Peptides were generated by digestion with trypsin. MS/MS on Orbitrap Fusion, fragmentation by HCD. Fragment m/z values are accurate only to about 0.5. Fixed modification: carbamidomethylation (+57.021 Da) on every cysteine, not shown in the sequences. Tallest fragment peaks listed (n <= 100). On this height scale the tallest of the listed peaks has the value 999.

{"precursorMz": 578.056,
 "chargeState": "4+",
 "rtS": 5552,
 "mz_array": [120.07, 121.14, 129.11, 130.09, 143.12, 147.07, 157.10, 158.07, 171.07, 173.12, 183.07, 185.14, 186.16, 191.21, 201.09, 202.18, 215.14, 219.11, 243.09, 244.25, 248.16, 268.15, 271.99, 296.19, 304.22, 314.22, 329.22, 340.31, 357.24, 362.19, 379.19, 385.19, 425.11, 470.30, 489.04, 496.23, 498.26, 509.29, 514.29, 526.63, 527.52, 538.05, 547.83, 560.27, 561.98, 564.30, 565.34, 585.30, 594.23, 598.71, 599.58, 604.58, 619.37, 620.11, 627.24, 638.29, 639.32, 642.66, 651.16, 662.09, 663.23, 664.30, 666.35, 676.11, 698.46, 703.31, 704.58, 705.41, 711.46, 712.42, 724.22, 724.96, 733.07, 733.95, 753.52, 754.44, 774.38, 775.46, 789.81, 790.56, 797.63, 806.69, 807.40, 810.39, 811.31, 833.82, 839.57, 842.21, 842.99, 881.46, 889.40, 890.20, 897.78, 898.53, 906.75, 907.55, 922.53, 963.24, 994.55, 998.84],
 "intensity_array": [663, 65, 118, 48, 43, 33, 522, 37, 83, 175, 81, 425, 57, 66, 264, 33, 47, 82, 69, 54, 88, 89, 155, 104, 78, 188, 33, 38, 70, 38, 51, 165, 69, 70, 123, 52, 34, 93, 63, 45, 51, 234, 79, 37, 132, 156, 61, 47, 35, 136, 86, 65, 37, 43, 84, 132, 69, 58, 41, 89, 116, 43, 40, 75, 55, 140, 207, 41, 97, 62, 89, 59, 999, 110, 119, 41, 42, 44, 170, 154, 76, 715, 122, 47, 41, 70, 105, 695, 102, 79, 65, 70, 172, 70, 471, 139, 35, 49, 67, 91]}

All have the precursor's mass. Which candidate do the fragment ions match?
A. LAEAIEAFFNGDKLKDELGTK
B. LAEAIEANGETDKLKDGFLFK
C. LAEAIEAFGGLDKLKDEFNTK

C
Count the b and y ions that match: 23 for A, 18 for B and 30 for C.

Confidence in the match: 99%
Interpreted peaks:
immonium F	120.07
y1-H2O	129.11
y1	147.07
a2	157.10
b2	185.14
y2	248.16
b3-H2O	296.19
b3	314.22
y3	362.19
b4	385.19
b5	498.26
y4	509.29
y9++ or y15+++	561.98
y10++	619.37
b6	627.24
y5	638.29
y5 13C	639.32
b7	698.46
y12++	704.58
y13++	733.07
y6	753.52
y6 13C	754.44
y14++	806.69
y15++	842.21
y7	881.46
y16++	906.75
y8	994.55
y18++	998.84